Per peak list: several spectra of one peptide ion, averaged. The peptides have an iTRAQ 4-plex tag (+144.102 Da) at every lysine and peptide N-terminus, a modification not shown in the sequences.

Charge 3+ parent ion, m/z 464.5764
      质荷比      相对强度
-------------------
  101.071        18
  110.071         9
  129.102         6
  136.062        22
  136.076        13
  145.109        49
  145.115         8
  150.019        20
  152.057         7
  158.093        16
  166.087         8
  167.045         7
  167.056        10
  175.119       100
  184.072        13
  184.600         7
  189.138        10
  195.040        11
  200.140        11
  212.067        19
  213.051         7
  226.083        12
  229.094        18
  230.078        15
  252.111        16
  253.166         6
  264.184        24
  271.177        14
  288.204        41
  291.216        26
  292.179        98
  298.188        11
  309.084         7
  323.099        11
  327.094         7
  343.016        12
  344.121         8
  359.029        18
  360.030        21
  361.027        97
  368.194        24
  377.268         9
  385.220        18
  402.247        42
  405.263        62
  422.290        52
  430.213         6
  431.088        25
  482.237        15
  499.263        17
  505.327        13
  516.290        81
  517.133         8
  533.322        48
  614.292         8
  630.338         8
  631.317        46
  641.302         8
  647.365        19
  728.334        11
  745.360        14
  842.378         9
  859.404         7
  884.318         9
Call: FLQNNDNNIR
How sure: firm, 99%
Mods: only the fixed ones; Elemental formula: C56[13C]3H94N19[15N]O19; Explained intensity: 58%; Bond coverage: 9 of 9
Fragment annotation: 175.119 is y1+, 292.179 is b1+, 516.290 is y4+, 405.263 is b2+, 145.109 is whole tag, 533.322 is b3+, 631.317 is y5+, 402.247 is y3+, 288.204 is y2+, 264.184 is a1+, 647.365 is b4+, 101.071 is Q immonium, 229.094 is internal NN, 385.220 is y3-NH3+, 499.263 is y4-NH3+, 158.093 is y1-NH3+, 230.078 is internal ND, 745.360 is y6+, 271.177 is y2-NH3+, 505.327 is a3+, 728.334 is y6-NH3+, 842.378 is y7-NH3+, 377.268 is a2+, 630.338 is b4-NH3+, 614.292 is y5-NH3+, 344.121 is internal NND, 859.404 is y7+

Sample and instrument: The sample analysed here came from Plasmodium falciparum. The technique used to fragment the peptides was HCD.